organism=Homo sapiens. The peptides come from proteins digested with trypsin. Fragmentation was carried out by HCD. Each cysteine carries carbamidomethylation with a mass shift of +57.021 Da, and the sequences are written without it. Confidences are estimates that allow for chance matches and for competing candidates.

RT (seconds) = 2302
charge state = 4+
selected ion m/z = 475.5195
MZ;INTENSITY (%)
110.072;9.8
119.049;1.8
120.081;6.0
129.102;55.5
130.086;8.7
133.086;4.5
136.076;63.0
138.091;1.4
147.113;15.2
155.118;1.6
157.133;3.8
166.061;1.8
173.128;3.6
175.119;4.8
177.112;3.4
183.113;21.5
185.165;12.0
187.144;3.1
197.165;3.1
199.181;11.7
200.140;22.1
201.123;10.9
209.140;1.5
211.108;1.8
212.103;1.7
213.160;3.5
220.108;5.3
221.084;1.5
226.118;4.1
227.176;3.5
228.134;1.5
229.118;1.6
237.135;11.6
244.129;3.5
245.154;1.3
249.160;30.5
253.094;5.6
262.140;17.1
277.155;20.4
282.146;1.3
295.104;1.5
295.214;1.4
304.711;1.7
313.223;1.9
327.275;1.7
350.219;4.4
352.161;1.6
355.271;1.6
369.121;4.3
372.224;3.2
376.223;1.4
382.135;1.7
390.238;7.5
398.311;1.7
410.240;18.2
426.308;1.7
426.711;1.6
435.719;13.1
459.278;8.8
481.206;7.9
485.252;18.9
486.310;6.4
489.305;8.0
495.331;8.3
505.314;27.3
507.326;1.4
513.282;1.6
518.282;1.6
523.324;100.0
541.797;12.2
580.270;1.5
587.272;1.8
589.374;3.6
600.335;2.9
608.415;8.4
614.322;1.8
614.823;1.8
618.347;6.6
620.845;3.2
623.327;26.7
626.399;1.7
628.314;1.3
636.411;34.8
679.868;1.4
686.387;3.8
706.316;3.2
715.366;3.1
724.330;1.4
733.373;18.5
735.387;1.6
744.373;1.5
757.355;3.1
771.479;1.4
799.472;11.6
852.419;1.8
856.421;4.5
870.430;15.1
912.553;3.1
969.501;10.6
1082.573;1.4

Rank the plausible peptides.
EVAKIIYIVHDEVKDK, probability 99%

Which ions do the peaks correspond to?
imm(H) 110.072
y1-H2O 129.102
y1-NH3 130.086
imm(Y) 136.076
y1 147.113
internal-IV-CO 185.165
internal-II-CO 199.181
internal-AK 200.140
a2 201.123
internal-VH-CO 209.140
b2-H2O 211.108
internal-IV 213.160
internal-II 227.176
b2 229.118
internal-VH 237.135
y2-H2O 244.129
y4^2 245.154
internal-IY-CO 249.160
internal-HD 253.094
y2 262.140
internal-IY 277.155
b3-H2O 282.146
internal-AKI 313.223
internal-IVH 350.219
internal-VHD 352.161
internal-KII 355.271
y3-H2O 372.224
internal-YIV 376.223
internal-HDE 382.135
y3 390.238
b4-H2O 410.240
internal-AKII 426.308
y7-H2O^2 426.711
y7^2 435.719
internal-VHDE 481.206
y8^2 485.252
y4 489.305
internal-YIVH 513.282
b5-H2O 523.324
y9^2 541.797
y5-H2O 600.335
y10-H2O^2 614.322
y10-NH3^2 614.823
y5 618.347
y10^2 623.327
b6-H2O 636.411
y11^2 679.868
y6-H2O 715.366
y6 733.373
b7-H2O 799.472
y7-H2O 852.419
y7 870.430
b8-H2O 912.553
y8 969.501
y9 1082.573

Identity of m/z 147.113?
Assignment for m/z 147.113: y1, i.e. the last residue (K), charge 1+.